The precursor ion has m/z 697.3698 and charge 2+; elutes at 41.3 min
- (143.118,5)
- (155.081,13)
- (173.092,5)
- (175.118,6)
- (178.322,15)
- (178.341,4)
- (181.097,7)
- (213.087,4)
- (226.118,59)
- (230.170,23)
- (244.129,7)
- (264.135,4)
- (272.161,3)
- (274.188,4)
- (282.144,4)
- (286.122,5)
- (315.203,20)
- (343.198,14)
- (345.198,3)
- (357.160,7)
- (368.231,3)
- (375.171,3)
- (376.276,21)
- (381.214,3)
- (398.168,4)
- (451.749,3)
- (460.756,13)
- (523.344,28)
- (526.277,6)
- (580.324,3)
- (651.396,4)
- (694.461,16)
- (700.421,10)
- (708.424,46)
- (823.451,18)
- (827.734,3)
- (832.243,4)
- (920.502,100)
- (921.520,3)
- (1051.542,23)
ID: ATAVMPDGQFK[TMT6plex] [confident, 99%]
Theoretical neutral mass: 1392.7274 Da
Intensity explained: 79%
Cleavages seen: 9 of 10
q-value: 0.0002
Precursor neutral mass: 1392.725 Da
Order not fixed by the main ion series: A1-T2
Fragment annotation: 155.081 b2-H2O | 173.092 b2 | 213.087 int(PD) | 226.118 b3-H2O | 230.170 intact tag | 244.129 b3 | 272.161 int(TAV) | 315.203 a4 | 343.198 b4 | 376.276 y1 | 398.168 int(PDGQ) | 451.749 y6-H2O++ | 460.756 y6++ | 523.344 y2 | 526.277 y7++ | 651.396 y3 | 708.424 y4 | 823.451 y5 | 920.502 y6 | 1051.542 y7

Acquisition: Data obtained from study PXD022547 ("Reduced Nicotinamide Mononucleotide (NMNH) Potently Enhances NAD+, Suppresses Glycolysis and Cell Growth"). The sample is from Homo sapiens. Conditions of this sample: material: cultured cells. Cleaved with trypsin. Precursors were fragmented using HCD; instrument: Orbitrap Fusion Lumos.